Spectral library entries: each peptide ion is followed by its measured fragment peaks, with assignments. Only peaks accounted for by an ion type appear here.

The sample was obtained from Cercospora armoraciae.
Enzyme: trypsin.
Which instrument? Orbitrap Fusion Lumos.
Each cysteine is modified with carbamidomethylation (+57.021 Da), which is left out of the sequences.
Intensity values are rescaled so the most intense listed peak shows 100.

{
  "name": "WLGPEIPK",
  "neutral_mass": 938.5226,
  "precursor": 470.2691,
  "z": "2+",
  "data": {"129.10": [16, "y1-H2O"],"147.11": [14, "y1"],"159.09": [68, "Imm-W"],"226.15": [21, "y2-H2O"],"244.16": [100, "y2"],"266.11": [2, "GPE-H2O internal"],"272.18": [47, "a2"],"284.12": [59, "GPE internal"],"300.17": [5, "b2"],"357.25": [9, "y3"],"397.21": [21, "LGPE internal"],"486.29": [1, "y4"],"583.35": [8, "y5"],"640.37": [36, "y6"],"678.35": [3, "b6-H2O"],"753.45": [16, "y7"]}
}
How sure: 99%

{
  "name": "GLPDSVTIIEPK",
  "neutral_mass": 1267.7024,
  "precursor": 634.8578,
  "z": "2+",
  "data": {"130.09": [11, "y1-NH3"],"143.12": [47, "a2"],"147.11": [15, "y1"],"171.11": [9, "b2"],"226.16": [13, "y2-H2O"],"244.17": [100, "y2"],"282.11": [14, "PDS-H2O internal"],"300.12": [32, "PDS internal"],"355.20": [31, "y3-H2O"],"401.24": [8, "SVTI internal"],"486.29": [31, "y4"],"549.80": [10, "y10(2+)"],"700.42": [60, "y6"],"886.52": [34, "y8"],"1001.55": [34, "y9"],"1098.61": [11, "y10"]}
}
How sure: 99%

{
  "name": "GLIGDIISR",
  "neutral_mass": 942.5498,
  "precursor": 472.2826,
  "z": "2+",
  "data": {"112.09": [1, "Imm-R-NH3"],"143.12": [43, "a2"],"158.09": [5, "y1-NH3"],"171.11": [16, "b2"],"175.12": [19, "y1"],"199.18": [3, "LI-CO internal"],"201.12": [5, "IS internal"],"227.18": [1, "LI internal"],"245.13": [10, "y2-NH3"],"262.15": [7, "y2"],"284.20": [1, "b3"],"286.14": [23, "IGD internal"],"358.21": [6, "y3-NH3"],"375.23": [13, "y3"],"399.23": [5, "LIGD internal"],"470.31": [2, "y4-H2O"],"488.32": [61, "y4"],"586.33": [2, "y5-NH3"],"603.35": [20, "y5"],"642.36": [4, "y6-H2O"],"660.37": [100, "y6"],"755.44": [1, "y7-H2O"],"773.45": [37, "y7"]}
}
How sure: 99%